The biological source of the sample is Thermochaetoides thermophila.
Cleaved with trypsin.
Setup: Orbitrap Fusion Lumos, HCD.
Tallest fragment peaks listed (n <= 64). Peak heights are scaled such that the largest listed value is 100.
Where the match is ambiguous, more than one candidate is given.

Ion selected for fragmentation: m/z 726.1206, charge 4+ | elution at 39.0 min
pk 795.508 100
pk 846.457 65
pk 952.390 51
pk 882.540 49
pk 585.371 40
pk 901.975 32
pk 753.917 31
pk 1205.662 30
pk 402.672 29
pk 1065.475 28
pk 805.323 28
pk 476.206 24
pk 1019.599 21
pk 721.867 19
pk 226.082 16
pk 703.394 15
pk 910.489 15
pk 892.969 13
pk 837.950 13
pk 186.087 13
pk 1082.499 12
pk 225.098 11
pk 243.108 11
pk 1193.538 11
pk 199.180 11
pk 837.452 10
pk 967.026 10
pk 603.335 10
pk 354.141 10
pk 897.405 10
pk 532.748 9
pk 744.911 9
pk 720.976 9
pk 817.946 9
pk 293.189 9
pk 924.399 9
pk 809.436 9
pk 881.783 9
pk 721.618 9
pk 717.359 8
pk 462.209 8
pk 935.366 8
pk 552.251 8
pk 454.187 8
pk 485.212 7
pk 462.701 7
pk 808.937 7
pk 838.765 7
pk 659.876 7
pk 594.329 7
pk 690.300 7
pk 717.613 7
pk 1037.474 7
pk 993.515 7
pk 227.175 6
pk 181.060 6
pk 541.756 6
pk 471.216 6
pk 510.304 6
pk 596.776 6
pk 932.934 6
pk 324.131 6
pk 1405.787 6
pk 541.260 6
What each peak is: 585.371 y5 | 293.189 y5 2+ | 795.508 y7 +PL | 882.540 y8 +S | 1019.599 y9 +H | 510.304 y9 2+ | 1205.662 y11 +GE | 603.335 y11 2+ | 659.876 y12 2+ +I | 1405.787 y13 +S | 703.394 y13 2+ | 753.917 y14 2+ +T | 817.946 y15 2+ +Q | 846.457 y16 2+ +G | 910.489 y17 2+ +Q | 967.026 y18 2+ +L | 243.108 b2 +QN | 485.212 b8 2+ | 1082.499 b9 +L | 541.756 b9 2+ | 594.329 y11-H2O 2+ | 744.911 y14-H2O 2+ | 808.937 y15-H2O 2+ | 809.436 y15-NH3 2+ | 837.452 y16-H2O 2+ | 837.950 y16-NH3 2+ | 901.975 y17-NH3 2+ | 225.098 b2-H2O | 226.082 b2-NH3 | 354.141 b3-NH3 | 552.251 b5-H2O | 690.300 b6-NH3 | 805.323 b7-NH3 | 402.672 b7-H2O 2+ | 952.390 b8-NH3 | 476.206 b8-H2O 2+ | 1065.475 b9-NH3 | 532.748 b9-H2O 2+ | 1193.538 b10-NH3 | 596.776 b10-H2O 2+ | 932.934 b17-H2O 2+ | 721.618 parent-H2O 4+ | 721.867 parent-NH3 4+ | 186.087 internal-QG | 324.131 internal-AHD
Hits:
#1 QNQQAHDFLQGQTSIGEHSPLPTVLR (0.99)
Modified residues: none | Mass error: +0.1 ppm | Intensity explained: 85% | Taxon: Chaetomium thermophilum | Measured neutral mass: 2900.453 Da | Order not shown by the fragments: Q1-N2, Q3-F8, G16-E17, P20-L21, P22-R26